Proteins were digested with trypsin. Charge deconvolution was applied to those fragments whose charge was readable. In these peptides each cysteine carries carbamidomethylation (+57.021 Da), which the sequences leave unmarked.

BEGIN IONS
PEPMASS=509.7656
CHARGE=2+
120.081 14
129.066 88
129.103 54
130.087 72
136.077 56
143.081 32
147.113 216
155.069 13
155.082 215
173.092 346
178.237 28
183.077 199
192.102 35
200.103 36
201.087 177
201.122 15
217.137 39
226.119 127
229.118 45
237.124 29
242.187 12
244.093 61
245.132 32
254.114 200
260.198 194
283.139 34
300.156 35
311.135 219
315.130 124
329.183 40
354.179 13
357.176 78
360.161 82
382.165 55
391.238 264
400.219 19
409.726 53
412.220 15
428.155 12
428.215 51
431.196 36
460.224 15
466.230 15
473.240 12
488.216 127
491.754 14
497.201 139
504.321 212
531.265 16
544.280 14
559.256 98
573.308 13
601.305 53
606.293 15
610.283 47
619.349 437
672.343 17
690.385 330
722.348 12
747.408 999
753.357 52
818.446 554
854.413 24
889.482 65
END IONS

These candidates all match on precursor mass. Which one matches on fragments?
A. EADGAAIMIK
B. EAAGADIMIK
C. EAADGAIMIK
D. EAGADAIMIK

B, namely EAAGADIMIK.

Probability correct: 0.99
Ions assigned: internal AG 129.066; y1-18 129.103; y1-17 130.087; internal AA 143.081; y1 147.113; a2 173.092; b2-18 183.077; internal AAG 200.103; b2 201.087; internal DI-28 201.122; internal IM-28 217.137; internal DI 229.118; y2-18 242.187; internal GAD 244.093; internal IM 245.132; b3-18 254.114; y2 260.198; internal ADI 300.156; b4-18 311.135; internal AGAD 315.130; internal GADI 357.176; internal DIM 360.161; y3 391.238; y8^2+ 409.726; internal ADIM 431.196; internal DIMI 473.240; b6-18 497.201; y4 504.321; b7-18 610.283; y5 619.349; y6 690.385; y7 747.408; y8 818.446; b9-18 854.413; y9 889.482